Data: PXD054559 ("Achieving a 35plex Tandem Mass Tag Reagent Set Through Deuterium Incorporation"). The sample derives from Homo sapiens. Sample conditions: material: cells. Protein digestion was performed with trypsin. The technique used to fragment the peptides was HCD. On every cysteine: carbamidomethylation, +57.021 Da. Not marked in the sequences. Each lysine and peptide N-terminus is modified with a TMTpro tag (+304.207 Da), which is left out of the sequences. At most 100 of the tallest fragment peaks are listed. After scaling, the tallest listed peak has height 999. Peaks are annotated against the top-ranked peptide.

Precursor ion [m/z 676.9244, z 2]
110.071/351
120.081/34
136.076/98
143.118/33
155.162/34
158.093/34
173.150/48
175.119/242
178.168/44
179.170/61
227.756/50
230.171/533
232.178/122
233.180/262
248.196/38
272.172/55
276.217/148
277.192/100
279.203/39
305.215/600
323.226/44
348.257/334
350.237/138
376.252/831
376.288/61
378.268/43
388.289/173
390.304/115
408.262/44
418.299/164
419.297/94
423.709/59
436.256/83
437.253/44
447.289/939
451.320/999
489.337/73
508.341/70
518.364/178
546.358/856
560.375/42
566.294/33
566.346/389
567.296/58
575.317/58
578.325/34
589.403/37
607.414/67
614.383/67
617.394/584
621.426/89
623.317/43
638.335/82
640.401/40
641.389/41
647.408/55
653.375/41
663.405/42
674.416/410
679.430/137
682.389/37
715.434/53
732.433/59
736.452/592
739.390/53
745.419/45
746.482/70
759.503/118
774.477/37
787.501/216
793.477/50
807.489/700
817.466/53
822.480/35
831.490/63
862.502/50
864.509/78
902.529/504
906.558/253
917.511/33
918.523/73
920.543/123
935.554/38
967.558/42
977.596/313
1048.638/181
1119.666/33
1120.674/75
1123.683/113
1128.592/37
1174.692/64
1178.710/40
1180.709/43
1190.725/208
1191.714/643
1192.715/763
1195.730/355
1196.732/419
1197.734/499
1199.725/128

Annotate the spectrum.
451.320 [y1] | 566.346 [y2] | 679.430 [y3] | 736.452 [y4] | 807.489 [y5] | 906.558 [y6] | 977.596 [y7] | 376.252 [b1] | 447.289 [b2] | 546.358 [b3] | 617.394 [b4] | 674.416 [b5] | 787.501 [b6] | 902.529 [b7] | 348.257 [a1] | 419.297 [a2] | 518.364 [a3] | 589.403 [a4] | 759.503 [a6] | 305.215 [tag ion]

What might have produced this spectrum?
AAVAGLDK (confidence 99%)

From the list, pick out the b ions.
b1, b2, b3, b4, b5, b6 and b7.

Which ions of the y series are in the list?
y1, y2, y3, y4, y5, y6 and y7.